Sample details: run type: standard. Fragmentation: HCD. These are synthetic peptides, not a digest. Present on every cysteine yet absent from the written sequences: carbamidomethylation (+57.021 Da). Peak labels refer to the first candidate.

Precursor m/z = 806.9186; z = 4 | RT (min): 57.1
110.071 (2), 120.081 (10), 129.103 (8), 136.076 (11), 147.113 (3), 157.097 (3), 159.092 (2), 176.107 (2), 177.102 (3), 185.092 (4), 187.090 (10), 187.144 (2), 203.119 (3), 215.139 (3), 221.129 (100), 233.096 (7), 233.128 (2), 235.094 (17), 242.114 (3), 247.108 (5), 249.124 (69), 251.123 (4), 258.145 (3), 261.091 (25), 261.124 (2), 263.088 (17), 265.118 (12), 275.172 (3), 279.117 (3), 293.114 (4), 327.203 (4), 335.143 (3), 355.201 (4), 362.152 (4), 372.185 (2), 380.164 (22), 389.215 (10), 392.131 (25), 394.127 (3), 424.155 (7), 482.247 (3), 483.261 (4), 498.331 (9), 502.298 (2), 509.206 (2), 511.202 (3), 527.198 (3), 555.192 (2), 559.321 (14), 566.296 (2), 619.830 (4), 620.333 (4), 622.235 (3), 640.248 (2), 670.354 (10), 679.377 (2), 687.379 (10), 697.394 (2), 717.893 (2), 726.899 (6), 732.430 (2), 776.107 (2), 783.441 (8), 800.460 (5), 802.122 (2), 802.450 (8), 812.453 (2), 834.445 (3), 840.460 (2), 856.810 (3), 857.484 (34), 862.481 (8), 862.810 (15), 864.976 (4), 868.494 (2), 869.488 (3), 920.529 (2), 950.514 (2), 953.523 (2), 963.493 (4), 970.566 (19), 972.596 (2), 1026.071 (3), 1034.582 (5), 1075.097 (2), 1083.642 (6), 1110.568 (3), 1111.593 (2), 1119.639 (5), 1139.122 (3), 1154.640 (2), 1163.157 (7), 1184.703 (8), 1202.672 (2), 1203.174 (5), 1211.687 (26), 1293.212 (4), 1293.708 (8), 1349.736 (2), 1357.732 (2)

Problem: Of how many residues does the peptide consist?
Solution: Residue count: 28.

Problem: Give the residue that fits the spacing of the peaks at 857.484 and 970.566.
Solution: The gap equals 113.082 and corresponds to leucine or isoleucine (L/I), which has a residue mass of 113.084.

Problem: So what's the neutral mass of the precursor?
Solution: A neutral mass of 3223.645 Da follows from (m/z − 1.00728) × 4.

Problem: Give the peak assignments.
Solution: 110.071 -> immonium H, 120.081 -> immonium F, 129.103 -> y1-H2O, 136.076 -> immonium Y, 147.113 -> y1, 157.097 -> internal-PS-CO, 185.092 -> internal-PS, 187.144 -> internal-TL-CO, 215.139 -> internal-TL, 221.129 -> a2, 233.096 -> internal-ME-CO, 233.128 -> internal-YP-CO, 235.094 -> internal-MM-CO, 242.114 -> internal-PSG, 249.124 -> b2, 251.123 -> internal-FM-CO, 258.145 -> y2-NH3, 261.091 -> internal-ME, 261.124 -> internal-YP, 263.088 -> internal-MM, 265.118 -> internal-EY-CO, 275.172 -> y2, 279.117 -> internal-FM, 293.114 -> internal-EY, 355.201 -> internal-PSGL, 362.152 -> b3-H2O, 372.185 -> y3-NH3, 380.164 -> b3, 389.215 -> y3, 392.131 -> internal-MME, 424.155 -> internal-MEY, 502.298 -> y4, 511.202 -> b4, 555.192 -> internal-MMEY, 559.321 -> y5, 622.235 -> b5-H2O, 640.248 -> b5, 670.354 -> y6-NH3, 687.379 -> y6, 783.441 -> y7-NH3, 800.460 -> y7, 840.460 -> y8-NH3, 857.484 -> y8, 862.481 -> y23+++, 862.810 -> y23+++ isotope, 970.566 -> y9, 1026.071 -> y18-NH3++, 1034.582 -> y18++, 1119.639 -> y20++, 1154.640 -> y21-NH3++, 1163.157 -> y21++, 1184.703 -> y11, 1202.672 -> y22-H2O++, 1203.174 -> y22-NH3++, 1211.687 -> y22++, 1293.212 -> y23++, 1293.708 -> y23++ isotope, 1357.732 -> y24++

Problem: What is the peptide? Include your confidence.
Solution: TFMMEYPSGLQTLHEFKTLLGLQGLNQK [firm]

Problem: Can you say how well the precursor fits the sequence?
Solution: Calculation gives m/z 806.9175, hence an error of +1.3 ppm.

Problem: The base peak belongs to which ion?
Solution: The ion at m/z 221.129 is a2, corresponding to the first 2 residues (TF), charge 1+, minus CO.

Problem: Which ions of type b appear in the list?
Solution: b2, b3, b4 and b5.